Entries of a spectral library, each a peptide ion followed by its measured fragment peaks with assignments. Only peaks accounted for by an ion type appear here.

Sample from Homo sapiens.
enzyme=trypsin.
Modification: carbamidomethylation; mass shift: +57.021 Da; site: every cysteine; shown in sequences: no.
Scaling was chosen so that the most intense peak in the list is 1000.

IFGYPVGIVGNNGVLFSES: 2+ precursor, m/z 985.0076
847.479 : 1000 b8+; 1387.750 : 535 b14+; 469.189 : 523 y4+; 582.283 : 464 y5+; 1023.468 : 450 y10+;
734.393 : 436 b7+; 564.263 : 328 y5-H2O+; 322.126 : 298 y3+; 1122.531 : 273 y11+; 318.184 : 261 b3+;
819.484 : 260 a8+; 217.079 : 236 y2-H2O+; 481.242 : 234 b4+; 677.366 : 229 b6+; 1470.753 : 213 y15-H2O+
Probability: 0.99

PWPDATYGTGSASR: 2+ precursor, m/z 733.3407
1182.544 : 1000 y12+; 591.774 : 419 y12++; 284.138 : 323 b2+; 256.143 : 208 a2+; 684.814 : 116 y13++;
685.320 : 116 y13++ 13C; 970.467 : 110 y10+; 635.311 : 102 y7+; 798.379 : 99 y8+; 899.419 : 92 y9+;
1085.489 : 71 y11+; 583.270 : 43 y12-NH3++; 578.292 : 43 y6+; 477.239 : 41 y5+; 567.257 : 35 b5+;
582.765 : 34 y12-H2O++; 1164.529 : 26 y12-H2O+; 496.219 : 26 b4+
Probability: 0.99